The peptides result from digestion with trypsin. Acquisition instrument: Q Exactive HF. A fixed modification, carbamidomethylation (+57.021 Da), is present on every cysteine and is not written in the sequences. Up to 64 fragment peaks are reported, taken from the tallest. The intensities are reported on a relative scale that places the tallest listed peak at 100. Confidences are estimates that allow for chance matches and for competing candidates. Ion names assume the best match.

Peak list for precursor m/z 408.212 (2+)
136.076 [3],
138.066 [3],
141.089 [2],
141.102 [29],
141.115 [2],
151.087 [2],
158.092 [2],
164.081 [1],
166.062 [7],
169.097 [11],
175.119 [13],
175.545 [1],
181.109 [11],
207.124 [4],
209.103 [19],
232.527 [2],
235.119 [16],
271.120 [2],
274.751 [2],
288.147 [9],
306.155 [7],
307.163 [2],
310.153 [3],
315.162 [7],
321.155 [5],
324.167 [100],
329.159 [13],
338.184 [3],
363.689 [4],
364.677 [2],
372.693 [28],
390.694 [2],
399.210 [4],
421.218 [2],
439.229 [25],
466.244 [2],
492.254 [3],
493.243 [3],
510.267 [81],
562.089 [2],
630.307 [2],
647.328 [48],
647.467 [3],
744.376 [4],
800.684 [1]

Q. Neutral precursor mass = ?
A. 814.409 Da [(m/z − 1.00728) × 2].

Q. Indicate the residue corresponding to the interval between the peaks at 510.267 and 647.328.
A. The peaks are 137.061 apart, matching histidine (H) with residue mass 137.059.

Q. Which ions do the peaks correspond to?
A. 324.167 is y5(2+), 510.267 is y4, 647.328 is y5, 141.102 is a2, 372.693 is y6(2+), 235.119 is internal PH, 175.119 is y1, 169.097 is b2, 288.147 is b3-18, 306.155 is b3, 315.162 is y5-18(2+), 321.155 is b6(2+), 363.689 is y6-18(2+), 399.210 is parent-18(2+), 744.376 is y6, 207.124 is internal PH-28, 310.153 is internal HTA, 492.254 is y4-18, 493.243 is y4-17, 338.184 is y2, 136.076 is immonium Y, 151.087 is b2-18, 158.092 is y1-17

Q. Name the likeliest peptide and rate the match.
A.
- APHTAYR - fairly high, 85%
- APHATYR - very low, 10%
These differ by one swap of neighbours.

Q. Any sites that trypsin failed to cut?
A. No.

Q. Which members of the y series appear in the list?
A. y1, y2, y4, y5 and y6.

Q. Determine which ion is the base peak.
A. The ion y5(2+) accounts for m/z 324.167: the last 5 residues (HTAYR), charge 2+.